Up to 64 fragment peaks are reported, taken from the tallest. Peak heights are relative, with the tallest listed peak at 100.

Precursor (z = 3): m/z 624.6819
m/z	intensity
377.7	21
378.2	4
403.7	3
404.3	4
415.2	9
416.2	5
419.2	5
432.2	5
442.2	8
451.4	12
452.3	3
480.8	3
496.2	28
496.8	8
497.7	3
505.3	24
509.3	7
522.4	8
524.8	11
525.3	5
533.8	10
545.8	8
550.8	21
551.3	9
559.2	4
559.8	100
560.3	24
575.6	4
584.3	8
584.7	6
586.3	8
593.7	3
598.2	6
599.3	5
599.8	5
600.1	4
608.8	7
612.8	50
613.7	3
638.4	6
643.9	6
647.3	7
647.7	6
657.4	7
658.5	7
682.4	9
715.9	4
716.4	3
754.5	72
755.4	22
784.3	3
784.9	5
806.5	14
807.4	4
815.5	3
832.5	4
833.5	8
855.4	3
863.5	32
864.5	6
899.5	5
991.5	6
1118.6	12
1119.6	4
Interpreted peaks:
mz,ion
442.2,y4
586.3,y6 +GS
657.4,y7 +A
754.5,y8 +P
377.7,y8^2+
855.4,y9 +T
505.3,y11^2+ +PG
533.8,y12^2+ +G
404.3,b1 +[+304.2071]-V
551.3,b2 +F
638.4,b3 +S
806.5,b5 +PA
863.5,b6 +G
509.3,b8^2+ +PG
1118.6,b9 +T
559.8,b9^2+
643.9,b11^2+ +PA
715.9,b13^2+ +GS
496.2,y11-18^2+
524.8,y12-18^2+
550.8,b9-18^2+
755.4,y8 13C
807.4,b5 13C
864.5,b6 13C
Potential peptides:
* [+304.2071]-VFSPAGPGTPAGSPLGR | confident, 99%
Mods: a TMTpro tag on the N-terminus
Molecular formula: C78[13C]7H135N21[15N]2O24
Mass error: +0.7 ppm
Bonds covered: 10 of 16
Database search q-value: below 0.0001
Protein match: Putative reductase (KY5_5288, A0A291QFL4)
Location: 154-170
Protein's organism: Streptomyces formicae

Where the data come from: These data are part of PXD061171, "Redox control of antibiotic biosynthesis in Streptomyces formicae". The analysed material came from Streptomyces formicae. Cleaved with trypsin. Spectra from Orbitrap Eclipse, fragmentation method CID. Low-resolution MS/MS; allow 0.5 m/z on fragment masses.